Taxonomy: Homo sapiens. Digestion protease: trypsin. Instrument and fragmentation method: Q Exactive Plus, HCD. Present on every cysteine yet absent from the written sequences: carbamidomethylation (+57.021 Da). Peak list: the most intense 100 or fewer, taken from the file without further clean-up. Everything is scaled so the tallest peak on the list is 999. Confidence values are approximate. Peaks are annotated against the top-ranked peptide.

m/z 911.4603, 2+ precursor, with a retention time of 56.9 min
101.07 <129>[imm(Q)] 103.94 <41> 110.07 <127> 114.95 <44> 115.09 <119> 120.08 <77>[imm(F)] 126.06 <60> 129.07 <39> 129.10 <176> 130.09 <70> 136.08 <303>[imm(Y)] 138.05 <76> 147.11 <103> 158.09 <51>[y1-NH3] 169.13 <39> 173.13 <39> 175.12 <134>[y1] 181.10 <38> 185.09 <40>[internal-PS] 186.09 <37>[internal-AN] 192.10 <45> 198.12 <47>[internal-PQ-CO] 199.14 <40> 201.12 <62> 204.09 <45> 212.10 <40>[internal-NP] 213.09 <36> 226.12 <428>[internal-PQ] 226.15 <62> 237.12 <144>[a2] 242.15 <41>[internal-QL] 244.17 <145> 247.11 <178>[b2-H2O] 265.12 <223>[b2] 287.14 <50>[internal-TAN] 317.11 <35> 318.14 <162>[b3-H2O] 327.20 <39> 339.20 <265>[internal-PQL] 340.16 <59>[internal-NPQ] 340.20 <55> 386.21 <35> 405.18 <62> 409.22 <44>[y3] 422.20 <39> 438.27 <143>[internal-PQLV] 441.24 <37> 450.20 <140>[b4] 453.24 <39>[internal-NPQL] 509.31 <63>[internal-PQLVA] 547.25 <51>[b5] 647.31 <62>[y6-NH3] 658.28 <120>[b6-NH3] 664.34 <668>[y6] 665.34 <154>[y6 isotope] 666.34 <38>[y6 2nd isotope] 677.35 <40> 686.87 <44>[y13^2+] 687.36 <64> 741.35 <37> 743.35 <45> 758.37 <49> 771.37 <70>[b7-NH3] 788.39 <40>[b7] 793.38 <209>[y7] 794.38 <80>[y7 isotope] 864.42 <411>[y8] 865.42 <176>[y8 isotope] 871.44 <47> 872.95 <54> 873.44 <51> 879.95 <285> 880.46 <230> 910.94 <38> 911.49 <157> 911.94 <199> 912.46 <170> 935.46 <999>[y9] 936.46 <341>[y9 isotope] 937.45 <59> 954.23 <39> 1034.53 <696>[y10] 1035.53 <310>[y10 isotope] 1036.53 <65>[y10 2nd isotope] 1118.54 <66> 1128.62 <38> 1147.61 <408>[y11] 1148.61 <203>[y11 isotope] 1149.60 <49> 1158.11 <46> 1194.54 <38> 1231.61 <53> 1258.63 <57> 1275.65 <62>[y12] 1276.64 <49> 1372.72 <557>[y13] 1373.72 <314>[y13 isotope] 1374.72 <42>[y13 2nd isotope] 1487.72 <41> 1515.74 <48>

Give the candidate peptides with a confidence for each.
* YTANPQLVAAEPSASFR (prob. 0.99)